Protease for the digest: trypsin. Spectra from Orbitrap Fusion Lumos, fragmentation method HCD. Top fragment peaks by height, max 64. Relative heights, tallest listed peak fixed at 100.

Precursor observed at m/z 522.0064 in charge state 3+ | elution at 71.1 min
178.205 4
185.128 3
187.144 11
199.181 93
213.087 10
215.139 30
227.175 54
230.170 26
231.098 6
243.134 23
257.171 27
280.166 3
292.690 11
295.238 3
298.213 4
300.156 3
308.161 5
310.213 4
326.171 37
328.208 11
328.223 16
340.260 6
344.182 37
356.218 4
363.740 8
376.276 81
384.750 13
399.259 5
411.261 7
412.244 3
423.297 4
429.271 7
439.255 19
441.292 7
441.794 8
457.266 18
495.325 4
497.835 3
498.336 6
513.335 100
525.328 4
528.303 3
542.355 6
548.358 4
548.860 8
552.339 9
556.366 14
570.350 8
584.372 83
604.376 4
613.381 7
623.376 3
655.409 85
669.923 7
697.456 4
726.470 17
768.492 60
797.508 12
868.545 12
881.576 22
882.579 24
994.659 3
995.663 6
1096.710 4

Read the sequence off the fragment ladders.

The precursor ion at m/z 522.0064 carries charge 3+, so its neutral mass is 1562.997 Da.

Start at 19.018 (water plus a proton) and follow the y series from the C-terminus:
y1 376.276: +357.258 = K(+229.16)
y2 513.335: +137.059 = H
y3 584.372: +71.037 = A
y4 655.409: +71.037 = A
y5 768.492: +113.083 = L/I
y6 881.576: +113.084 = L/I
y7 994.659: +113.083 = L/I
Subtract the last y ion from the whole peptide (MH+): 569.35 = a gap, left open

b series, read from the N-terminus, starting from a proton (1.007):
b2 227.175: +226.168 = perhaps L/I + L/I
b3 340.260: +113.085 = L/I
b5 570.350: +230.090 = perhaps E + T, or M + V (order unknown)

That gives [gap 226.168]L[gap 230.090]LLLAAHK[TMT6plex]; these steps do not settle the rest. L stands for leucine or isoleucine, which have the same mass.

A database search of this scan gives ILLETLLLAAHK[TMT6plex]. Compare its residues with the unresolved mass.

226.168 Da is IL, whose residues add up to 226.168.
230.090 Da is ET, whose residues add up to 230.090.
Its calculated mass is 1562.996 Da, and the precursor gives 1562.997.

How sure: 99%
Labelled peaks: 376.276 is y(1), 513.335 is y(2), 257.171 is y(2)²⁺, 584.372 is y(3), 292.690 is y(3)²⁺, 655.409 is y(4), 328.208 is y(4)²⁺, 768.492 is y(5), 384.750 is y(5)²⁺, 881.576 is y(6), 441.292 is y(6)²⁺, 994.659 is y(7), 497.835 is y(7)²⁺, 548.358 is y(8)²⁺, 227.175 is b(2), 340.260 is b(3), 570.350 is b(5), 495.325 is y(2)-H2O, 552.339 is b(5)-H2O, 199.181 is a(2), 542.355 is a(5), 185.128 is LA internal, 187.144 is TL-CO internal, 213.087 is ET-H2O internal, 215.139 is TL internal, 231.098 is ET internal, 243.134 is LE internal, 298.213 is LLA internal, 310.213 is TLL-H2O internal, 326.171 is LET-H2O internal, 328.223 is TLL internal, 344.182 is LET internal, 356.218 is LLE internal, 457.266 is LLET internal, 230.170 is intact tag, 882.579 is y(6)+i